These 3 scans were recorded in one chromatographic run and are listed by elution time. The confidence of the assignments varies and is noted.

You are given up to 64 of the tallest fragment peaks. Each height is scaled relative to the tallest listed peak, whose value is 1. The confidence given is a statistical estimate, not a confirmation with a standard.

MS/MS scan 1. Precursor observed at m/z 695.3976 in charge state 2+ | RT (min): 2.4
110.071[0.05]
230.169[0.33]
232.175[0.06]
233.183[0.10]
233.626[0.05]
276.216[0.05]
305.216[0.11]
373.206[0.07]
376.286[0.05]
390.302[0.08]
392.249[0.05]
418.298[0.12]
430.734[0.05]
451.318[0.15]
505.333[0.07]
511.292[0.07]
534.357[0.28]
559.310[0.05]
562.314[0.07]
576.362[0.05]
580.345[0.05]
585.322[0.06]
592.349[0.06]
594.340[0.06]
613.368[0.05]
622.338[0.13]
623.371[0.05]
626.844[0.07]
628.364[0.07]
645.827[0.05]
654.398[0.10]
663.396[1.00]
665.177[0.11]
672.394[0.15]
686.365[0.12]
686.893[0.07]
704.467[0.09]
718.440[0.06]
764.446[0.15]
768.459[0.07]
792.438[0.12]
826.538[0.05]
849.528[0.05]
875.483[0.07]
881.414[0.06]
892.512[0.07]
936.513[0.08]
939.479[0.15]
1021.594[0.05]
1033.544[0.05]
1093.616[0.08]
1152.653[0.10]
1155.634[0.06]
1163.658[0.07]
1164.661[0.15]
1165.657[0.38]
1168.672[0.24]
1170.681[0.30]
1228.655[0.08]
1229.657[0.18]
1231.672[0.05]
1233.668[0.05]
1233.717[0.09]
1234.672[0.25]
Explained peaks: a1 390.30 | b1 418.30 | y1 451.32 | b2 505.33 | y2-CH4SO 534.36 | b3 576.36 | y2-H2O 580.35 | b4 663.40 | precursor-NH3^2 686.89 | a5 764.45 | b5 792.44 | b6 939.48
First choice: [+304.2071]-LSASEM[+15.9949]K[+304.2071], probability 65%
Observed mass: 1388.781 Da

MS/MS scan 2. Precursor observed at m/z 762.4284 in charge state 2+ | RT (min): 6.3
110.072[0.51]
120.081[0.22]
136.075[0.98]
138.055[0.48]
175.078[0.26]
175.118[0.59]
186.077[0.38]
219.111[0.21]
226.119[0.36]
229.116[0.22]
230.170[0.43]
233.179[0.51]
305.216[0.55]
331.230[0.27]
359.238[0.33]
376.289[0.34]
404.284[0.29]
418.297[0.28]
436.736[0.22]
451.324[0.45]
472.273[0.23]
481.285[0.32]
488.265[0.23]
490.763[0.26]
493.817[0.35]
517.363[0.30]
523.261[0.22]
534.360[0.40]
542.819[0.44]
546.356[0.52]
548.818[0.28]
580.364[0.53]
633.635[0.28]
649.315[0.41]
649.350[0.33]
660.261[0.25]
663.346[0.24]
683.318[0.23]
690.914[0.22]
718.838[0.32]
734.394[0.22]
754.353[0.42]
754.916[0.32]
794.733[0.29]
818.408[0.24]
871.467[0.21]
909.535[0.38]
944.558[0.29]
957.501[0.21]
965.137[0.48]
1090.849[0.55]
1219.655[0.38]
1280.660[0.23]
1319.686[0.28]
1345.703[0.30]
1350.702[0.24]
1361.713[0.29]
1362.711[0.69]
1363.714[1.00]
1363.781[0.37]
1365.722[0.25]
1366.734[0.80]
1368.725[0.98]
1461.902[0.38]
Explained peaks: immonium F 120.08 | y1 175.12 | cleaved tag 305.22 | y3 359.24 | b1 418.30 | b2 546.36
First choice: [+304.2071]-LQTDGQFALAR, probability 25%
Observed mass: 1522.842 Da

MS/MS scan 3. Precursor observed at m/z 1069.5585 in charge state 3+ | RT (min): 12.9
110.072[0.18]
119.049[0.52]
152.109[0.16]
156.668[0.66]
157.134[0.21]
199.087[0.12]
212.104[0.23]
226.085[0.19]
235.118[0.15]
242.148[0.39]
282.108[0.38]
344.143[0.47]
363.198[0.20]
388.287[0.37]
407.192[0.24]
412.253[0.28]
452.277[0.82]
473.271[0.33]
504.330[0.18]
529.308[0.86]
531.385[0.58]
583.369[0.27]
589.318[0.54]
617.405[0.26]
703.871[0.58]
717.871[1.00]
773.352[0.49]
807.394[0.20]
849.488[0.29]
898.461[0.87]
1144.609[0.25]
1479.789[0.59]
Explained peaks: no assignments
First choice: not identified
Observed mass: 3205.654 Da

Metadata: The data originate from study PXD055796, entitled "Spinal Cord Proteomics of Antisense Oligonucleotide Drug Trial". The biological source of the sample is Homo sapiens. The sample: run type: fraction series; material: spinal cord tissue; extract: high-pH reversed-phase peptide fraction; fraction: 86. Proteolysis was carried out with trypsin. Recorded with HCD fragmentation (instrument: Orbitrap Astral).